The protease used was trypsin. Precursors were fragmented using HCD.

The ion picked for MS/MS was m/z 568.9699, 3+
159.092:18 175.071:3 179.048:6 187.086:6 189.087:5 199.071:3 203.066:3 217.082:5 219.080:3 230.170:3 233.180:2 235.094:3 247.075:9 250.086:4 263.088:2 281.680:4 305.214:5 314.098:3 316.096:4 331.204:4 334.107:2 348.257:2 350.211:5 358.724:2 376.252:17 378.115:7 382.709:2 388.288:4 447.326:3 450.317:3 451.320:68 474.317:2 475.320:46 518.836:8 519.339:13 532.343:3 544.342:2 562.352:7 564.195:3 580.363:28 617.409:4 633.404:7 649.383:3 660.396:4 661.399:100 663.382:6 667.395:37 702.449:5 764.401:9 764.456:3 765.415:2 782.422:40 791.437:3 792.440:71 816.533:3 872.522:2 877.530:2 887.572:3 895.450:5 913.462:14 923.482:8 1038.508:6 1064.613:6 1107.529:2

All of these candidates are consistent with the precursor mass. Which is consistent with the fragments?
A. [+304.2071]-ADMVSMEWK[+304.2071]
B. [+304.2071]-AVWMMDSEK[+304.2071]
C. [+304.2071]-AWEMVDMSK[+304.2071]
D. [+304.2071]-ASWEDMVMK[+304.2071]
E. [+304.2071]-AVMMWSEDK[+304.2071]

Answer: B
Matched fragment ions of the b and y series: 2 for A, 11 for B, 2 for C, 2 for D and 5 for E.

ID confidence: 0.99
Annotation:
- b3, 661.399
- b4, 792.440
- y1, 451.320
- b2, 475.320
- y4, 782.422
- y3, 667.395
- y2, 580.363
- immonium W, 159.092
- b1, 376.252
- y5, 913.462
- int. MD, 247.075
- b5, 923.482
- a3, 633.404
- int. MMD, 378.115
- y2-H2O, 562.352
- b6, 1038.508
- y5-H2O, 895.450
- intact tag, 305.214
- int. SE-CO, 189.087
- int. SE, 217.082
- y2-H2O²⁺, 281.680
- int. MDS-H2O, 316.096
- int. DS-CO, 175.071
- int. DS, 203.066
- a2, 447.326
- int. MM-CO, 235.094
- int. SE-H2O, 199.071
- y3-H2O, 649.383
- int. WMMD, 564.195
- int. MD-CO, 219.080
- y4-H2O²⁺, 382.709
- int. MDS, 334.107
- int. MM, 263.088
- b7-H2O, 1107.529
- a1, 348.257